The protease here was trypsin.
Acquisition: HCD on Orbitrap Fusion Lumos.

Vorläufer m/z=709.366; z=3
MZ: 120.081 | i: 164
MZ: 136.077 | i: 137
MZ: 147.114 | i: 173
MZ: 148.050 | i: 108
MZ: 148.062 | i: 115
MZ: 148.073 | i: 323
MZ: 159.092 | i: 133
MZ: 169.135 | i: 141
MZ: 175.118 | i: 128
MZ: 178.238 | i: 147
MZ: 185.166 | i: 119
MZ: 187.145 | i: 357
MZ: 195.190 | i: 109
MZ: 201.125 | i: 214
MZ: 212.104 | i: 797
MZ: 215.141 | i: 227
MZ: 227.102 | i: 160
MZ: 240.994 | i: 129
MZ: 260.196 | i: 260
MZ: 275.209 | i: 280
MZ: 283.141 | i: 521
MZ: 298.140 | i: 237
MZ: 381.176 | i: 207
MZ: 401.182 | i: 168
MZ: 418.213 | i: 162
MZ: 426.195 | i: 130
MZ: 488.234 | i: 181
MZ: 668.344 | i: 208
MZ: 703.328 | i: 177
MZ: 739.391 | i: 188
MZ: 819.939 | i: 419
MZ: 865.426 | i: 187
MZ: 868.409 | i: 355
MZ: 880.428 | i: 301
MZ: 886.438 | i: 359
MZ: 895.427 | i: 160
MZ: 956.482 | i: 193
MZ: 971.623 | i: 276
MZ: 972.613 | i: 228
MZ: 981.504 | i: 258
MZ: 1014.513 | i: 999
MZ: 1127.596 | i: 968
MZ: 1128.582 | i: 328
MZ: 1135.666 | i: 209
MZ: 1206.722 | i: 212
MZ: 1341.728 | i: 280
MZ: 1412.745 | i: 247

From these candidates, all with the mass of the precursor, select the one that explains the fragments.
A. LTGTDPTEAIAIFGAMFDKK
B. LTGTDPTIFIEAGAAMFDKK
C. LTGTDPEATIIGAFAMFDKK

C fits best. Matching the b and y ions to the spectrum gives 9 for A, 8 for B and 13 for C.

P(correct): 99%
Peak assignments: y9 1014.51, y10 1127.60, y15^2 819.94, y7 886.44, a2 187.15, b9-H2O 868.41, y12 1341.73, y2 275.21, b10-H2O 981.50, y13 1412.75, PEA internal 298.14, b2 215.14, y5 668.34, y18^2 956.48, y6 739.39, b5 488.23, y1 147.11, imm(F) 120.08, PE internal 227.10